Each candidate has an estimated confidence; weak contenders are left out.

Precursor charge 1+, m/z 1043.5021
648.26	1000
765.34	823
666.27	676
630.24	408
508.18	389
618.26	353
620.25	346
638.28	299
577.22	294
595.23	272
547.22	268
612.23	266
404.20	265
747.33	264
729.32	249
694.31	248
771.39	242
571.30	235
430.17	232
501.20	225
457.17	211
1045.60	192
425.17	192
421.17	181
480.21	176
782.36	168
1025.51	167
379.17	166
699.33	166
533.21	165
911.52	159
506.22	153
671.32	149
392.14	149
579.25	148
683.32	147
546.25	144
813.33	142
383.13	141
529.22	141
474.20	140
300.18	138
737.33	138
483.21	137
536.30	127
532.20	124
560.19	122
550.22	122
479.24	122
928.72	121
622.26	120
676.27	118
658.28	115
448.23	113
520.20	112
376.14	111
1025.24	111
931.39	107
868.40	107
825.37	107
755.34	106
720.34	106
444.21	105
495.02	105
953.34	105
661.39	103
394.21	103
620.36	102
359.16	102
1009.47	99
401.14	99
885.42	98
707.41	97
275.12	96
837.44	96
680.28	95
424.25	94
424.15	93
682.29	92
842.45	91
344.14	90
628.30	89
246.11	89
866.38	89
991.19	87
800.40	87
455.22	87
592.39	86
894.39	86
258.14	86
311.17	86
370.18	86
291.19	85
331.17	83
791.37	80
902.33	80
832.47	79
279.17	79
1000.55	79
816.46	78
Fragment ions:
279.17,y2 +FL
536.30,y5 +SAV
825.37,y8 +DSS
421.17,b4
508.18,b5 +S
595.23,b6 +S
666.27,b7 +A
765.34,b8 +V
577.22,b6-H2O
648.26,b7-H2O
747.33,b8-H2O
894.39,b9-H2O
480.21,a5
638.28,a7
737.33,a8
1025.51,precursor-H2O
246.11,int. SSA
258.14,int. SAV
Top hit: AFDSSSAVFL
Conf.: 99%
Modified residues: none
Chemical formula: C48H70N10O16
Calculated mass: 1042.4971 Da
Mass error: -2.2 ppm
Matched intensity: 31%
Backbone bonds with an ion: 6 of 9
Precursor neutral mass: 1042.495 Da

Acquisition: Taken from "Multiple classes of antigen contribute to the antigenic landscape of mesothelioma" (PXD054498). Organism of origin: Homo sapiens. Recorded for this sample: material: pleural effusion cells; clinical group: epithelioid malignant pleural mesothelioma; extract: HLA class I peptides (W6/32 immunoprecipitation). The peptides were not produced by a protease digestion step. Recorded on Bruker Daltonics timsTOF series.